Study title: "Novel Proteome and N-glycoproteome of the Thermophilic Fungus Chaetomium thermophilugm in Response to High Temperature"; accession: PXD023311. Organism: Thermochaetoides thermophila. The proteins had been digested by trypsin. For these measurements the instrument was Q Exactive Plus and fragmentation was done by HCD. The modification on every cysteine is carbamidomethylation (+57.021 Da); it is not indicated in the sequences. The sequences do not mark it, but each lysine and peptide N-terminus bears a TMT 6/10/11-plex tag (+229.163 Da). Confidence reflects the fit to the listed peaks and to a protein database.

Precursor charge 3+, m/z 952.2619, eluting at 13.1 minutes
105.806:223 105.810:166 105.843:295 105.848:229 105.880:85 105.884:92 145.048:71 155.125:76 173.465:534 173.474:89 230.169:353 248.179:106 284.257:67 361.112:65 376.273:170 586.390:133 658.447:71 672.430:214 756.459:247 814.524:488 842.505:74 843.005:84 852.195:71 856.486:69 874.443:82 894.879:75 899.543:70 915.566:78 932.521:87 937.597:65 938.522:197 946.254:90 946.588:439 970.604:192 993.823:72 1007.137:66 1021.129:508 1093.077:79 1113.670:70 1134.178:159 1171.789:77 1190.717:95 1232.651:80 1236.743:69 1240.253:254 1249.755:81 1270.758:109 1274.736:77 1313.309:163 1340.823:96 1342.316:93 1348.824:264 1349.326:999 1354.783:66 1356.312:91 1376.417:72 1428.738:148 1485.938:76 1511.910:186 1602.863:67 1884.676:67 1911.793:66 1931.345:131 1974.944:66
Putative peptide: AKQEAKPNEKPELVK
Confidence: 0.99
Could also be: none close
PTMs: only the fixed ones; Molecular formula: C115[13C]20H229N26[15N]5O34; Calculated mass: 2853.7666 Da; Precursor error: -1.0 ppm; Bond coverage: 8 of 14; From protein: 40S ribosomal protein s15-like protein (CTHT_0009120, G0S084); Organism: Chaetomium thermophilum; Measured neutral mass: 2853.764 Da
Fragment annotation:
- 230.17: intact tag
- 376.27: y1
- 586.39: y6²⁺
- 672.43: b6²⁺
- 756.46: y9²⁺
- 814.52: y5
- 842.51: b9²⁺
- 843.01: b9²⁺ 13C
- 852.20: y14³⁺
- 915.57: b4
- 946.25: p-H2O³⁺
- 946.59: p-NH3³⁺
- 970.60: y11²⁺
- 1021.13: b10²⁺
- 1134.18: b12²⁺
- 1171.79: y6
- 1190.72: b13²⁺
- 1240.25: b14²⁺
- 1511.91: y9